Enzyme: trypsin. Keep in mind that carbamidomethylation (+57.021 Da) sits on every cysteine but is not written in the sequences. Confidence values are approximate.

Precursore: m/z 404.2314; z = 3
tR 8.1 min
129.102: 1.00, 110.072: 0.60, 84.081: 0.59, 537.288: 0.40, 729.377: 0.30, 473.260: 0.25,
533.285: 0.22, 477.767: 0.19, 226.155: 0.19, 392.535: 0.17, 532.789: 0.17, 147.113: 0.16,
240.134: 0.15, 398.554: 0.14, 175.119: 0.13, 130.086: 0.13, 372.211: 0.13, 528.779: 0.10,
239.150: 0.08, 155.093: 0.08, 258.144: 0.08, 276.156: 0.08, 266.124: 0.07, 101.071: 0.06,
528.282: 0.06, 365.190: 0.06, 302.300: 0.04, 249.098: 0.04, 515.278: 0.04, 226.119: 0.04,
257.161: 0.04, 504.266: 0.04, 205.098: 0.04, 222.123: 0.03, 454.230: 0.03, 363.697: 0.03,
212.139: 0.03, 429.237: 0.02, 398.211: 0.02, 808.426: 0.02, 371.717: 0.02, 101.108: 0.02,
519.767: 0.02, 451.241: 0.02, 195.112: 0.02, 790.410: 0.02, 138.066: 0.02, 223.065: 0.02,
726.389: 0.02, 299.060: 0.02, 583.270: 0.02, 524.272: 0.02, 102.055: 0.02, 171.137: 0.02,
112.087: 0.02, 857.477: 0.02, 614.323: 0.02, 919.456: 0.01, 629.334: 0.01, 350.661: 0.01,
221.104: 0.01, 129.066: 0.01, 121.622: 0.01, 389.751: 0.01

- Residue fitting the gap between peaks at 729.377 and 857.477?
  For a gap of 128.100, the match is lysine (K), with residue mass 128.095.

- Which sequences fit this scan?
  1. KQPKPQVEEK (99%)

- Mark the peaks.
  129.102 y1-H2O, 84.081 imm K-NH3, 729.377 y6, 533.285 y9-NH3++, 477.767 y8++, 532.789 b9++, 147.113 y1, 240.134 b2-NH3, 398.554 parent-NH3+++, 130.086 y1-NH3, 239.150 b2-H2O, 258.144 y2-H2O, 276.156 y2, 101.071 imm Q, 365.190 y6++, 257.161 b2, 504.266 y4, 454.230 internal PQVE, 429.237 y7++, 101.108 a1, 583.270 internal PQVEE, 524.272 b9-NH3++, 102.055 imm E, 857.477 y7

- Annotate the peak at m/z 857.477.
  The signal at m/z 857.477 is annotated y7: the last 7 residues (KPQVEEK), charge 1+.

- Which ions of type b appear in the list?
  b2 and b9.

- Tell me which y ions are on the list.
  y1, y2, y4, y6, y7 and y8.